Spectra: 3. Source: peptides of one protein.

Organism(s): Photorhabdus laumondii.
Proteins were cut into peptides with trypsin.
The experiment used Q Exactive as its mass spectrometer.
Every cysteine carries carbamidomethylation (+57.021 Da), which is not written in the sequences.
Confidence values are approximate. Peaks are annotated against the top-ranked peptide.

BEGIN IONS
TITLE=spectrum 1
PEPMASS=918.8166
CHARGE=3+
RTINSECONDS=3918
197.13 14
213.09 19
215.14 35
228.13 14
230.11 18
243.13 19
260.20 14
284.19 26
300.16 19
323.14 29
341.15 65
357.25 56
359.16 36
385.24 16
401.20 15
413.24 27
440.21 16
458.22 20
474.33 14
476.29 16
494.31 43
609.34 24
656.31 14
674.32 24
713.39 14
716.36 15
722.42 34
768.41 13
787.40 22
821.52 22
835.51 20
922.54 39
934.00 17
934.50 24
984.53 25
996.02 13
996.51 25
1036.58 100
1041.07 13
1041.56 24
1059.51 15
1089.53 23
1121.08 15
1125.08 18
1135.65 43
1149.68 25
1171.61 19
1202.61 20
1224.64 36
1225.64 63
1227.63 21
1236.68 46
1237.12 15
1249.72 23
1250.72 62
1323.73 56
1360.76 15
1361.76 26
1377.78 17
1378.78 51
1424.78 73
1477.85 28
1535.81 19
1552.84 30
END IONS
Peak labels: 260.20 = y2 +LK, 357.25 = y3 +P, 494.31 = y4 +H, 609.34 = y5 +D, 722.42 = y6 +L, 835.51 = y7 +L, 922.54 = y8 +S, 1036.58 = y9 +N, 1135.65 = y10 +V, 1323.73 = y12 +ST, 1424.78 = y13 +T, 1552.84 = y14 +Q, 934.00 = y17^2 +SNL, 984.53 = y18^2 +T, 1041.07 = y19^2 +L, 1121.08 = y20^2 +C, 1171.61 = y21^2 +T, 284.19 = b3 +IGI, 413.24 = b4 +E, 674.32 = b6 +TC, 787.40 = b7 +L, 1089.53 = b10 +TSN, 1202.61 = b11 +L, 476.29 = y4-H2O, 1535.81 = y14-NH3, 768.41 = y14-NH3^2, 656.31 = b6-H2O, 385.24 = a4, 197.13 = internal LT-H2O, 215.14 = internal LT, 228.13 = internal NL, 230.11 = internal QT, 243.13 = internal IE, 300.16 = internal GIE, 401.20 = internal GIET, 934.50 = y17^2 iso1, 1041.56 = y19^2 iso1
Putative peptide: IGIETCLTSNLQTSTVNSLLDHPLK - confident

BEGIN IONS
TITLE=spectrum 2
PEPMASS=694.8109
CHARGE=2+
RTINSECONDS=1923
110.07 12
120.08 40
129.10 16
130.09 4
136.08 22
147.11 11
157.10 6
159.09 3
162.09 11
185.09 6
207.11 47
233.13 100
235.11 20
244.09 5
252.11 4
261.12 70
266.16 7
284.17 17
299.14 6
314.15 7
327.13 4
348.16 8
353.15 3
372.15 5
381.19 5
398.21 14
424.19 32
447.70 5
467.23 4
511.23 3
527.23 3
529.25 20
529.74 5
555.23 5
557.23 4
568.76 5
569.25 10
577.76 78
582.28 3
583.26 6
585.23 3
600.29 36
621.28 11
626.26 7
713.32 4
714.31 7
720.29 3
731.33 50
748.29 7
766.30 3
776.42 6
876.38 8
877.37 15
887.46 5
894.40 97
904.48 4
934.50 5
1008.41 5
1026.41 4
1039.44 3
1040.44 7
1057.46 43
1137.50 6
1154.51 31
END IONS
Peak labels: 147.11 = y1 +K, 284.17 = y2 +H, 398.21 = y3 +N, 529.25 = y4 +M, 600.29 = y5 +A, 731.33 = y6 +M, 894.40 = y7 +Y, 447.70 = y7^2, 1057.46 = y8 +Y, 1154.51 = y9 +P, 577.76 = y9^2, 621.28 = y10^2 +S, 235.11 = b2 +FS, 129.10 = y1-H2O, 130.09 = y1-NH3, 266.16 = y2-H2O, 381.19 = y3-NH3, 583.26 = y5-NH3, 714.31 = y6-NH3, 877.37 = y7-NH3, 1040.44 = y8-NH3, 1137.50 = y9-NH3, 569.25 = y9-NH3^2, 314.15 = b3-H2O, 207.11 = a2, 157.10 = internal SP-CO, 185.09 = internal SP, 233.13 = internal PY-CO, 252.11 = internal NH, 261.12 = internal PY, 299.14 = internal YY-CO, 327.13 = internal YY, 348.16 = internal SPY, 424.19 = internal PYY, 511.23 = internal SPYY, 555.23 = internal PYYM, 626.26 = internal PYYMA, 110.07 = H immonium, 120.08 = F immonium, 136.08 = Y immonium
Putative peptide: FSPYYMAMNHK - confident

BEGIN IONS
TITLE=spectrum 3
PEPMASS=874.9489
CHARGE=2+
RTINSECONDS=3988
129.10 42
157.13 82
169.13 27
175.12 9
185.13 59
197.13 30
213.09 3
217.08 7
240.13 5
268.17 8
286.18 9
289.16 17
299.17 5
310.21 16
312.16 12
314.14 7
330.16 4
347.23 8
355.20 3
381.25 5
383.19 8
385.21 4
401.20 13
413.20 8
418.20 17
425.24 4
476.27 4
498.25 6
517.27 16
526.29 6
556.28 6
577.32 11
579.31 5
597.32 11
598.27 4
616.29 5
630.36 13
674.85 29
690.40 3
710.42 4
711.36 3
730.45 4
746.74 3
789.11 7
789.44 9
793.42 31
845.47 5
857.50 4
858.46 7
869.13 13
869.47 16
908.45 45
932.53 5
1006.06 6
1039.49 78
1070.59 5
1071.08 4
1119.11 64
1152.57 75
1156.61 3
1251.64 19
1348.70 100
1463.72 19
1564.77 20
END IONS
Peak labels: 175.12 = y1 +R, 289.16 = y2 +N, 418.20 = y3 +E, 517.27 = y4 +V, 630.36 = y5 +L, 793.42 = y6 +Y, 908.45 = y7 +D, 1039.49 = y8 +M, 1152.57 = y9 +L, 1251.64 = y10 +V, 1348.70 = y11 +P, 674.85 = y11^2, 1463.72 = y12 +D, 1564.77 = y13 +T, 185.13 = b2 +AI, 286.18 = b3 +T, 401.20 = b4 +D, 498.25 = b5 +P, 597.32 = b6 +V, 268.17 = b3-H2O, 383.19 = b4-H2O, 579.31 = b6-H2O, 157.13 = a2, 169.13 = internal PV-CO, 197.13 = internal PV, 213.09 = internal DP, 217.08 = internal TD, 310.21 = internal PVL, 312.16 = internal DPV, 314.14 = internal TDP, 330.16 = internal ITD, 413.20 = internal TDPV, 425.24 = internal DPVL, 556.28 = internal PVLMD
Putative peptide: AITDPVLMDYLVENR - confident

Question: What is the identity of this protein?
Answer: Adenosine deaminase (add, Q7N4H5).

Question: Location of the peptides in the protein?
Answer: FSPYYMAMNHK (99-109), AITDPVLMDYLVENR (225-239), IGIETCLTSNLQTSTVNSLLDHPLK (240-264).

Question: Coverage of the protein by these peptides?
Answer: The protein has 333 residues and they cover 51 of them (15%).